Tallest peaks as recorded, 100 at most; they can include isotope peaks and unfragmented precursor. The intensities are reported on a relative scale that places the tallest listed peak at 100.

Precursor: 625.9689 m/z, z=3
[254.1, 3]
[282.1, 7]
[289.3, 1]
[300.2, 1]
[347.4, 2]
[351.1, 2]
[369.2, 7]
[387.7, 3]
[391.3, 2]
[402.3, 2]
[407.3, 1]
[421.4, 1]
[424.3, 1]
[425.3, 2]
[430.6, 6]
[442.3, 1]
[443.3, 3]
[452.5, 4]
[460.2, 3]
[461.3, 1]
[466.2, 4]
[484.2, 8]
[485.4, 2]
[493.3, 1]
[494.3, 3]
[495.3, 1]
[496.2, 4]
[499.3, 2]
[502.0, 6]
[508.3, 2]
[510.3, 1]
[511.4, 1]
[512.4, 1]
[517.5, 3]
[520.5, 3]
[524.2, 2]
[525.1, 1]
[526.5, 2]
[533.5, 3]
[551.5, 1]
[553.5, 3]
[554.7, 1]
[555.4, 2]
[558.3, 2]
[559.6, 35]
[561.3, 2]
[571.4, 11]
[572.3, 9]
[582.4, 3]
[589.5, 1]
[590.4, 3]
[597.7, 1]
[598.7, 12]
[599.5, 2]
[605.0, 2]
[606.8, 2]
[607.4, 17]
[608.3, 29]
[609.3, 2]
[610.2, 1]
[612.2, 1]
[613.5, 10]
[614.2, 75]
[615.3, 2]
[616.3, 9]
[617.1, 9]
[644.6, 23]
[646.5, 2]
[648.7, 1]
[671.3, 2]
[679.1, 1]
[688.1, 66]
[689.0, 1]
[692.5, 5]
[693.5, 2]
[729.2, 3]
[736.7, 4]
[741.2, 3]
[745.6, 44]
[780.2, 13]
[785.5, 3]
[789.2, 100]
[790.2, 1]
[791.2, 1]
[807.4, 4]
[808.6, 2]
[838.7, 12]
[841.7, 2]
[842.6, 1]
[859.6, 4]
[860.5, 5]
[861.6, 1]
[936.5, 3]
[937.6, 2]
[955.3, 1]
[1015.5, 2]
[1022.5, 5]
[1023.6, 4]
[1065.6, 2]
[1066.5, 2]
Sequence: EAVSDSGLDVEKEDLNR
Reliability: 99%
Mods: none; Calculated monoisotopic mass: 1874.8858 Da; Bonds covered: 6 of 16; Organism: Bacteroides thetaiotaomicron; Order taken from the database: E1-A2, G7-D14, L15-R17
Ions assigned:
402.3	y3 +LNR
644.6	y11++
688.1	y12++ +S
745.6	y13++ +D
789.2	y14++ +S
838.7	y15++ +V
780.2	y14-H2O++
369.2	b4-H2O
484.2	b5-H2O
559.6	y9++ or y15+++
616.3	b12++ or y10++
485.4	b5-H2O isotope

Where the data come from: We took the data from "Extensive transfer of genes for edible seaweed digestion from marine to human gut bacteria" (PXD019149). The sample derives from Bacteroides thetaiotaomicron. Sample conditions: strain: 3731. The protein sample was treated with trypsin for digestion. Note that the instrument was LTQ Orbitrap Classic. Fragment masses are of low resolution, good to about 0.5 m/z.